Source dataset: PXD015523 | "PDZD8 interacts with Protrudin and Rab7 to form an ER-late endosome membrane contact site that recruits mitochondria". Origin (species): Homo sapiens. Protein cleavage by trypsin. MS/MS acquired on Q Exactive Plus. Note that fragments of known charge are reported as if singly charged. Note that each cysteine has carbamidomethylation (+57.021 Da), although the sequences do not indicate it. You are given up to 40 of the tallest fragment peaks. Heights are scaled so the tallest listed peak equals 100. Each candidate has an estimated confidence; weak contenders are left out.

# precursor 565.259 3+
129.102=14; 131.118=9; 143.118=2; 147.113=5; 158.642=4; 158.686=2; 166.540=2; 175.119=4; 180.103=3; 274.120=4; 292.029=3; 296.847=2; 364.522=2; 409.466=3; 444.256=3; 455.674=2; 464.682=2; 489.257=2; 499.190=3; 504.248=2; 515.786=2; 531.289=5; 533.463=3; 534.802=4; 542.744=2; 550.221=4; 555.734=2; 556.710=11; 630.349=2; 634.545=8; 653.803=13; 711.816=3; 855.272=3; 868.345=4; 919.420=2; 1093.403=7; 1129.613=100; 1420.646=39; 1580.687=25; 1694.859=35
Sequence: LCNGSDKECVSPTAR [0.99]
Molecular formula: C66H112N22O26S2
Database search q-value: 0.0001
From protein: Oxysterol-binding protein-related protein 5 (OSBPL5, Q9H0X9)
Location: 78-92
Species: Homo sapiens
Measured neutral mass: 1692.755 Da
Fragment annotation:
129.102=14 (n/a); 131.118=9 (n/a); 143.118=2 (n/a); 147.113=5 (n/a); 158.642=4 (n/a); 158.686=2 (n/a); 166.540=2 (n/a); 175.119=4 (y1); 180.103=3 (n/a); 274.120=4 (b2); 292.029=3 (n/a); 296.847=2 (n/a); 364.522=2 (n/a); 409.466=3 (n/a); 444.256=3 (y4); 455.674=2 (n/a); 464.682=2 (n/a); 489.257=2 (n/a); 499.190=3 (n/a); 504.248=2 (n/a); 515.786=2 (n/a); 531.289=5 (y5); 533.463=3 (n/a); 534.802=4 (n/a); 542.744=2 (n/a); 550.221=4 (n/a); 555.734=2 (n/a); 556.710=11 (n/a); 630.349=2 (y6); 634.545=8 (n/a); 653.803=13 (y12²⁺); 711.816=3 (n/a); 855.272=3 (n/a); 868.345=4 (n/a); 919.420=2 (y8); 1093.403=7 (n/a); 1129.613=100 (n/a); 1420.646=39 (y13); 1580.687=25 (y14); 1694.859=35 (n/a)